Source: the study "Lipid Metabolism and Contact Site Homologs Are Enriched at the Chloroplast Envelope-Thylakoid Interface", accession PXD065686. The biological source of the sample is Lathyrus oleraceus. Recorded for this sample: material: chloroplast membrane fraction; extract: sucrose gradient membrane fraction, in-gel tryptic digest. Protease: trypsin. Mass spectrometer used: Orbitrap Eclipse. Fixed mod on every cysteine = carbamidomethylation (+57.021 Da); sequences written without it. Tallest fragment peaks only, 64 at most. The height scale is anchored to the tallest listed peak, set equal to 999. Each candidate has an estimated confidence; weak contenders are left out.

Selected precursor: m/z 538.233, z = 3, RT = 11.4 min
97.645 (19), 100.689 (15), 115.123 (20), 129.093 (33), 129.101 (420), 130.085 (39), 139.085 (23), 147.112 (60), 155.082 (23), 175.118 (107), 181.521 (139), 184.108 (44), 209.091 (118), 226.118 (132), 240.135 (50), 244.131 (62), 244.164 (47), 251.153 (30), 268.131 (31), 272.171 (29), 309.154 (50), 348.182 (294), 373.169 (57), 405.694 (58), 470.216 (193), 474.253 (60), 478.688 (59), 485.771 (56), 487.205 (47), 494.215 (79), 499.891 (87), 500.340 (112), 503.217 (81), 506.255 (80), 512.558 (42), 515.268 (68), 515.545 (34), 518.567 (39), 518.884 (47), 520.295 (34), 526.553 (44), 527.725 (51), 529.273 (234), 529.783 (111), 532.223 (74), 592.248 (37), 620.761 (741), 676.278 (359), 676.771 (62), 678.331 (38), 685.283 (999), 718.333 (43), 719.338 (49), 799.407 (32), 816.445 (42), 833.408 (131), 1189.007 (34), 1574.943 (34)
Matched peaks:
175.12 y1+
348.18 y5++
405.69 y6++
470.22 y7++
527.73 y8++
592.25 y9++
620.76 y10++
685.28 y11++
499.89 y12+++
244.13 b2+
373.17 b3+
515.27 y4-NH3+
678.33 y5-NH3+
676.28 y11-H2O++
676.77 y11-NH3++
226.12 b2-H2O+
532.22 p-H2O+++
Suggested sequence: DKEGEDEDYSNRR
Probability correct: 99%
Mods: none; Chemical formula: C63H97N21O29; Calculated mass: 1611.6761 Da; Intensity explained: 56%; Bond coverage: 9 of 12; Species: Pisum sativum; Precursor neutral mass: 1611.677 Da